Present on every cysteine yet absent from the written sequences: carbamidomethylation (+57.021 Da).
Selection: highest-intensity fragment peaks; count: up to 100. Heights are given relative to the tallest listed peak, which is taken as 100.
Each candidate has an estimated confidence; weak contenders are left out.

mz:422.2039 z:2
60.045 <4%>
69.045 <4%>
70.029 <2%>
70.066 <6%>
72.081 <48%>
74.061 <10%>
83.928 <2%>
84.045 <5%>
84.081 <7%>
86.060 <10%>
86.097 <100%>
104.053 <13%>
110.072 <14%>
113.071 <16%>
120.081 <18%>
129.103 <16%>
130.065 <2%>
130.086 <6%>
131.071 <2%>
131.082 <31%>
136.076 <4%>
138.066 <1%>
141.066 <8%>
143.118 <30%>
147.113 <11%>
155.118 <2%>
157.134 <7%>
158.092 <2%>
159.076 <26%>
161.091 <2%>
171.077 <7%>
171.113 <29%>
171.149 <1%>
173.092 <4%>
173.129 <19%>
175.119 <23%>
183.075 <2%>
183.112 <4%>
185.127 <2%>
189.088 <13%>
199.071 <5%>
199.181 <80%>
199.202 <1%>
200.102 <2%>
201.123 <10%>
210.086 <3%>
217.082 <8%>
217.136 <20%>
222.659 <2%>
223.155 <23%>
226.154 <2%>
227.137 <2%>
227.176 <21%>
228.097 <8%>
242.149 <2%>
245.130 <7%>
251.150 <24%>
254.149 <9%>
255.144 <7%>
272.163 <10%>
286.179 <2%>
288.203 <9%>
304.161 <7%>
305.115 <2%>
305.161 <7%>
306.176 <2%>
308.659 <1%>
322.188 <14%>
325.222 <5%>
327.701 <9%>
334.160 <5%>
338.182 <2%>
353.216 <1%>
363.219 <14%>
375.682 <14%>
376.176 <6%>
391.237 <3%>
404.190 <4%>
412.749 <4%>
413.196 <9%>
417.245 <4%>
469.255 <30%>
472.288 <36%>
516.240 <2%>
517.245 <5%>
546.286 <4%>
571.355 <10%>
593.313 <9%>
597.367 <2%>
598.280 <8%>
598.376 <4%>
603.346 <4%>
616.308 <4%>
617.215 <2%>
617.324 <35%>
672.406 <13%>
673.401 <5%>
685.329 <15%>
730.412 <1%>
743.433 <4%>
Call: GTSEFFR (85%); alternatively none of these (15%)
Elemental formula: C38H54N10O12; Matched intensity: 20%; Backbone bonds with an ion: 4 of 6; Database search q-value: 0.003; Protein: Ig-like domain-containing protein (PSYICH_LOCUS12261, A0A9P0GDE6); Organism: Psylliodes chrysocephalus; Measured neutral mass: 842.393 Da
Peaks accounted for: 60.05: imm. S, 74.06: imm. T, 84.05: imm. E-H2O, 120.08: imm. F, 131.08: a2, 141.07: b2-H2O, 158.09: y1-NH3, 159.08: b2, 175.12: y1, 228.10: b3-H2O, 305.16: y2-NH3, 322.19: y2, 334.16: y5-H2O++, 413.20: precursor-H2O++, 469.26: y3, 685.33: y5

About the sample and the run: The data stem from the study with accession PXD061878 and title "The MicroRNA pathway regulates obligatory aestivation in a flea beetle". Biological source: Psylliodes chrysocephalus. Sample details: material: whole body, adult females (pool of 4). Digestion: trypsin. Acquired on Q Exactive with HCD.